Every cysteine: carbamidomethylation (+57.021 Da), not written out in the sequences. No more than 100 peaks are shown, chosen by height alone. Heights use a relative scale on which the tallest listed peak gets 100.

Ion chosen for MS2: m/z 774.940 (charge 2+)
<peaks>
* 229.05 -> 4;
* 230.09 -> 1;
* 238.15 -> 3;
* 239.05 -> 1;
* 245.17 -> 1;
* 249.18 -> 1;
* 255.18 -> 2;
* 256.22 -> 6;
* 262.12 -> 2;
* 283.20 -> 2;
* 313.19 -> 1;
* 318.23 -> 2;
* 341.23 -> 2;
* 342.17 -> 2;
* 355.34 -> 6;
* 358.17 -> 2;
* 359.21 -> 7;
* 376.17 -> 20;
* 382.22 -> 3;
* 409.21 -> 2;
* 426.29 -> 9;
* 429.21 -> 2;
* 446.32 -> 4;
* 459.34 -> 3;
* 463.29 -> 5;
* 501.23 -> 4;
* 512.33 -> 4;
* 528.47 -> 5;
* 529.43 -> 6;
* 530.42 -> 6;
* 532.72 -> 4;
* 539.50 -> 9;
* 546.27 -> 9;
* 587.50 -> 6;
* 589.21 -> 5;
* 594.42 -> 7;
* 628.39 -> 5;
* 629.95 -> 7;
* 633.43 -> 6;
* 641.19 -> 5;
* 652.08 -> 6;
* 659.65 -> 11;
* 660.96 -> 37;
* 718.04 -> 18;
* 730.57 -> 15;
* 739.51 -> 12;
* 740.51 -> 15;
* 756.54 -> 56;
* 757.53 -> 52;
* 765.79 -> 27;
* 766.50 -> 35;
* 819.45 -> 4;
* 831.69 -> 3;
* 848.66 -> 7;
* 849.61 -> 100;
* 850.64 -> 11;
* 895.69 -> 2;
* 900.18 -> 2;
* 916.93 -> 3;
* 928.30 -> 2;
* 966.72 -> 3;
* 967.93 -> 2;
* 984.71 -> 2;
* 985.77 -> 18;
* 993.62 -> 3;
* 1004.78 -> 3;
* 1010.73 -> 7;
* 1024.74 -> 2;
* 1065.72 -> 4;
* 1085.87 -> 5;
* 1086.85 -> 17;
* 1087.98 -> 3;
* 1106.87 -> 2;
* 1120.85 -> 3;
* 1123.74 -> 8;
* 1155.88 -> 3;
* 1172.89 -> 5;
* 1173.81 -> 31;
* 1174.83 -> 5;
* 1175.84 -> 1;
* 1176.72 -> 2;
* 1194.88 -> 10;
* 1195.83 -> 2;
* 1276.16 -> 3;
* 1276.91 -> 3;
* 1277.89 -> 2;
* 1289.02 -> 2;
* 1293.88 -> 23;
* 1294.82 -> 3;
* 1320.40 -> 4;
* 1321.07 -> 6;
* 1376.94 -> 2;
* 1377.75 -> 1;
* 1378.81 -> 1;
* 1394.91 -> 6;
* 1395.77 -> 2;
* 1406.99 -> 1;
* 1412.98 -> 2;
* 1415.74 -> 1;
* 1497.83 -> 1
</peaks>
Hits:
  NNFSTK[Label:13C(6)15N(2)]PNVIAVTK[Label:13C(6)15N(2)], firm, 99%
Modified residues: a heavy SILAC label on K6 and a heavy SILAC label on K14 | Theoretical neutral mass: 1547.8642 Da | Backbone bonds with an ion: 11 of 13 | Species: Staphylococcus aureus | Precursor neutral mass: 1547.865 Da | Order taken from the database: P7-V9
Marked peaks: 256.22 y_2 | 355.34 y_3 | 359.21 b_3-NH3 | 376.17 b_3 | 426.29 y_4 | 446.32 b_4-NH3 | 463.29 b_4 | 539.50 y_5 | 546.27 b_5-H2O | 587.50 y_11^2 | 660.96 y_12^2 | 718.04 y_13^2 | 765.79 parent-H2O^2 | 831.69 y_8-H2O | 849.61 y_8 | 850.64 y_8 13C | 985.77 y_9 | 993.62 b_9-NH3 | 1010.73 b_9 | 1086.85 y_10 | 1087.98 y_10 13C | 1123.74 b_10 | 1155.88 y_11-H2O | 1173.81 y_11 | 1174.83 y_11 13C | 1176.72 b_11-H2O | 1194.88 b_11 | 1195.83 b_11 13C | 1293.88 b_12 | 1294.82 b_12 13C | 1394.91 b_13 | 1395.77 b_13 13C

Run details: The analysed material came from Staphylococcus aureus subsp. aureus str. Newman. Experimental condition: strain: Newman; material: cells; medium: chemically defined medium without methionine; treatment: methionine addition after methionine deprivation; dose: 10 mM methionine. The peptides come from proteins digested with trypsin. Fragment m/z values are accurate only to about 0.5.